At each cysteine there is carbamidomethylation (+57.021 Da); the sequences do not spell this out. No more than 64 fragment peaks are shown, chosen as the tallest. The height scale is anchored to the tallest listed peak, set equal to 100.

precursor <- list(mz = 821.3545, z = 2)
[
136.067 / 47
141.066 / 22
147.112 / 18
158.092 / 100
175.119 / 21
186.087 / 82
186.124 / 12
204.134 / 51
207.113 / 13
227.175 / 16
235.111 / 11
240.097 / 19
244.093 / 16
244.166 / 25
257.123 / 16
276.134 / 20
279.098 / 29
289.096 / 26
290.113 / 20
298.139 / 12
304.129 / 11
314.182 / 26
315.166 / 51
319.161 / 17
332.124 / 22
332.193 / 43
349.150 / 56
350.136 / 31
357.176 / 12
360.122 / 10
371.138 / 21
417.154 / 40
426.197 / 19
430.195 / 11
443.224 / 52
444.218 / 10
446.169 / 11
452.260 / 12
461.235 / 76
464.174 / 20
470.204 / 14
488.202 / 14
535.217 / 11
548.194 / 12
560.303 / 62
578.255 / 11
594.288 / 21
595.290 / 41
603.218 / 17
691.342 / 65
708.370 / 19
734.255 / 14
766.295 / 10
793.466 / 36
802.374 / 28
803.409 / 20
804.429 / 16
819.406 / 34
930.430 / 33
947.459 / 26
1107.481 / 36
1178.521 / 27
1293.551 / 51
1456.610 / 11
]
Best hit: NAYDACQQMVEQGK
ID confidence: almost certain
Calculated monoisotopic mass: 1640.6923 Da; Precursor error: +1.3 ppm; Matched intensity: 67%; Precursor neutral mass: 1640.694 Da; Cleavage: one end was not made by the enzyme
What each peak is:
[
136.067 / 47 [unknown]
141.066 / 22 [unknown]
147.112 / 18 [y(1)]
158.092 / 100 [a(2)]
175.119 / 21 [unknown]
186.087 / 82 [b(2)]
186.124 / 12 [y(2)-H2O]
204.134 / 51 [y(2)]
207.113 / 13 [unknown]
227.175 / 16 [unknown]
235.111 / 11 [unknown]
240.097 / 19 [unknown]
244.093 / 16 [unknown]
244.166 / 25 [unknown]
257.123 / 16 [internal QQ]
276.134 / 20 [unknown]
279.098 / 29 [internal YD]
289.096 / 26 [internal CQ]
290.113 / 20 [unknown]
298.139 / 12 [unknown]
304.129 / 11 [unknown]
314.182 / 26 [y(3)-H2O]
315.166 / 51 [y(3)-NH3]
319.161 / 17 [unknown]
332.124 / 22 [b(3)-NH3]
332.193 / 43 [y(3)]
349.150 / 56 [b(3)]
350.136 / 31 [internal AYD]
357.176 / 12 [internal VEQ]
360.122 / 10 [unknown]
371.138 / 21 [unknown]
417.154 / 40 [internal CQQ]
426.197 / 19 [unknown]
430.195 / 11 [unknown]
443.224 / 52 [y(4)-H2O]
444.218 / 10 [unknown]
446.169 / 11 [b(4)-H2O]
452.260 / 12 [unknown]
461.235 / 76 [y(4)]
464.174 / 20 [b(4)]
470.204 / 14 [unknown]
488.202 / 14 [unknown]
535.217 / 11 [b(5)]
548.194 / 12 [internal CQQM]
560.303 / 62 [y(5)]
578.255 / 11 [unknown]
594.288 / 21 [unknown]
595.290 / 41 [unknown]
603.218 / 17 [unknown]
691.342 / 65 [y(6)]
708.370 / 19 [unknown]
734.255 / 14 [unknown]
766.295 / 10 [unknown]
793.466 / 36 [unknown]
802.374 / 28 [y(7)-NH3]
803.409 / 20 [unknown]
804.429 / 16 [unknown]
819.406 / 34 [y(7)]
930.430 / 33 [y(8)-NH3]
947.459 / 26 [y(8)]
1107.481 / 36 [y(9)]
1178.521 / 27 [y(10)]
1293.551 / 51 [y(11)]
1456.610 / 11 [y(12)]
]

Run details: Sample details: organism: Cuerna striata; material: spermatostyles (pooled from several males); extract: SDS-PAGE gel slice, in-gel tryptic digest; fraction: gel slice 3. Proteins were subjected to digestion with trypsin. Mass spectrometer: Orbitrap Fusion Lumos.